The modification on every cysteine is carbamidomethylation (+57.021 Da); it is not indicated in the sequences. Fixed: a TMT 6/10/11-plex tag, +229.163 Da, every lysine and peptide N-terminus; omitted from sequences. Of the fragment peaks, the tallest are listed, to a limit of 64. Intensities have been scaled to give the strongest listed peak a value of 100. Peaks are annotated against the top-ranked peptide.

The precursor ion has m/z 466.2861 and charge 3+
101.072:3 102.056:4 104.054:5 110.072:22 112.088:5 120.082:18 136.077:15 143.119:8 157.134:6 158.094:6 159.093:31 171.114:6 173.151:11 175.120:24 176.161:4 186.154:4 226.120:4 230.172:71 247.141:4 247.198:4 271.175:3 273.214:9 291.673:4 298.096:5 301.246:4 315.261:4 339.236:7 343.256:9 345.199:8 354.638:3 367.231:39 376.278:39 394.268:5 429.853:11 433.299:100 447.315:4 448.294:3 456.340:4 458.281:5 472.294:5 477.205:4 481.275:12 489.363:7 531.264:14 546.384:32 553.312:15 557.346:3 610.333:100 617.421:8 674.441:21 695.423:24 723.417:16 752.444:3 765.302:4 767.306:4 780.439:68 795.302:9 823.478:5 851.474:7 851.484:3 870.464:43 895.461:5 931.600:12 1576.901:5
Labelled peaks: 376.28: y1 +K | 433.30: y2 +G | 546.38: y3 +L | 617.42: y4 +A | 674.44: y5 +G | 394.27: y6++ +L | 367.23: b1 +H | 553.31: b2 +W | 610.33: b3 +G | 723.42: b4 +L | 780.44: b5 +G | 851.47: b6 +A | 339.24: a1 | 695.42: a4 | 752.44: a5 | 823.48: a6 | 143.12: internal GL-CO | 171.11: internal GL | 110.07: H immonium | 159.09: W immonium | 230.17: intact tag
Best candidate: HWGLGALGK
Confidence: confident, 99%
Molecular formula: C60[13C]8H107N15[15N]2O14 | Precursor mass error: -2.0 ppm | Matched intensity: 66% | Observed mass: 1395.836 Da | Residues the ladder does not order: none

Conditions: This sample is of Cupriavidus necator H16 origin. Conditions of this sample: strain: H16; material: cells. The peptides come from proteins digested with trypsin. Measured on Q Exactive. Multiply charged fragments may be listed at their singly charged m/z, since the data were charge-deconvoluted.